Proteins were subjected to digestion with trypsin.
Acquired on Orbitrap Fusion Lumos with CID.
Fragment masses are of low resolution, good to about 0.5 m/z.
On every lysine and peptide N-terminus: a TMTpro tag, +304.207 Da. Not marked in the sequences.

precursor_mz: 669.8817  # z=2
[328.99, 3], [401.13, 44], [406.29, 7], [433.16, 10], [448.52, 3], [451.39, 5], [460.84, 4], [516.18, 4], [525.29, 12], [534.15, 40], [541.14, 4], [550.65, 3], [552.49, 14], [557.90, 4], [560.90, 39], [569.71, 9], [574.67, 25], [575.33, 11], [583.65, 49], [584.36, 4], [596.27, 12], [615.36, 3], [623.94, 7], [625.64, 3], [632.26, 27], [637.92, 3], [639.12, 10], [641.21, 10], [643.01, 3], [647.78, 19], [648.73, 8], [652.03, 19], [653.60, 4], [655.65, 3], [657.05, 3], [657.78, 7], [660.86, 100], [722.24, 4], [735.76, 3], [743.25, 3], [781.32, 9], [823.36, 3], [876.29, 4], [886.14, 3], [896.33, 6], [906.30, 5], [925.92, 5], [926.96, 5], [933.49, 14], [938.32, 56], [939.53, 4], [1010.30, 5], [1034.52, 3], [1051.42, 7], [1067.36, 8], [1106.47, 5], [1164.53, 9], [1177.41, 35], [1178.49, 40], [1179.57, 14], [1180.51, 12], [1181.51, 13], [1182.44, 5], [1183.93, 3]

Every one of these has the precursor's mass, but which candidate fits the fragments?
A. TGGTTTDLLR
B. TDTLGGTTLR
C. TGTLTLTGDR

Best fit: A

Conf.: 0.98
Assigned peaks:
  660.86 precursor-H2O++
  938.32 b7
  401.13 y3
  933.49 y9
  1164.53 b9
  1051.42 b8
  406.29 b1
  516.18 y4
  876.29 y8
  722.24 b5
  823.36 b6